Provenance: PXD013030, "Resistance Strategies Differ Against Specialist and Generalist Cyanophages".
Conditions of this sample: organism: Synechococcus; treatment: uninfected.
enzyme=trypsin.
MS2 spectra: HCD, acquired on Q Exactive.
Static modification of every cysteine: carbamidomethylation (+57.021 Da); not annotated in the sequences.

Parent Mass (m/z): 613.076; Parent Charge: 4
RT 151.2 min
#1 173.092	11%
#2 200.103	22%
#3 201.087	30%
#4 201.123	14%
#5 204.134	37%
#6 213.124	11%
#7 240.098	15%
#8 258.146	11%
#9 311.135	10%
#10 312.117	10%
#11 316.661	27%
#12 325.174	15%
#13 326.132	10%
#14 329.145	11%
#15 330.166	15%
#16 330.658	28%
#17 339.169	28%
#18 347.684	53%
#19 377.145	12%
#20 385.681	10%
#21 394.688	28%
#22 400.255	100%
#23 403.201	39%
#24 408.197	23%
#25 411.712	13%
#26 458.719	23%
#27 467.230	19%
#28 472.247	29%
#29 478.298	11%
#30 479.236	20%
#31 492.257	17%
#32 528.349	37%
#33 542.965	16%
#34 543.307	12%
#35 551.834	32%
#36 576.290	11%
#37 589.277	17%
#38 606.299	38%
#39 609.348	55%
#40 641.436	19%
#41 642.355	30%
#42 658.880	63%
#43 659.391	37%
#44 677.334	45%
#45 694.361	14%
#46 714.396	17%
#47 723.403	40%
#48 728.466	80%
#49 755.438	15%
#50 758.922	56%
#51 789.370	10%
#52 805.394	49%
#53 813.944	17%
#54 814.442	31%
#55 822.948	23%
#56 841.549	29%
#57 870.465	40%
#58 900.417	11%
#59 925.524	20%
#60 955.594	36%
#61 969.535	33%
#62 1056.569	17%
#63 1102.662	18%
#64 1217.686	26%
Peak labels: 204.13 y2 +GK, 400.26 y4 +PV, 528.35 y5 +K, 641.44 y6 +I, 728.47 y7 +S, 841.55 y8 +L, 955.59 y9 +N, 478.30 y9 2+, 1102.66 y10 +F, 551.83 y10 2+, 1217.69 y11 +D, 609.35 y11 2+, 658.88 y12 2+ +V, 723.40 y13 2+ +E, 758.92 y14 2+ +A, 822.95 y15 2+ +Q, 492.26 b5, 606.30 b6 +N, 677.33 b7 +A, 339.17 b7 2+, 805.39 b8 +Q, 403.20 b8 2+, 467.23 b9 2+ +Q, 714.40 y13-H2O 2+, 813.94 y15-H2O 2+, 814.44 y15-NH3 2+, 589.28 b6-NH3, 330.17 b7-H2O 2+, 330.66 b7-NH3 2+, 394.69 b8-NH3 2+, 458.72 b9-NH3 2+, 173.09 int. AE-CO, 200.10 int. AQ, 201.09 int. AE, 201.12 int. LS, 311.14 int. QAE-H2O, 329.15 int. QAE, 377.15 int. DFN, 408.20 int. HGVN, 576.29 int. PHGVNA
Candidates:
- TPHGVNAQQAEVDFNLSIKPVGK - confident, 99%
Theoretical neutral mass: 2448.2761 Da
Explained intensity: 72%
Cleavages seen: 16 of 22
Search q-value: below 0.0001
Order not fixed by the main ion series: T1-V5, P20-V21, G22-K23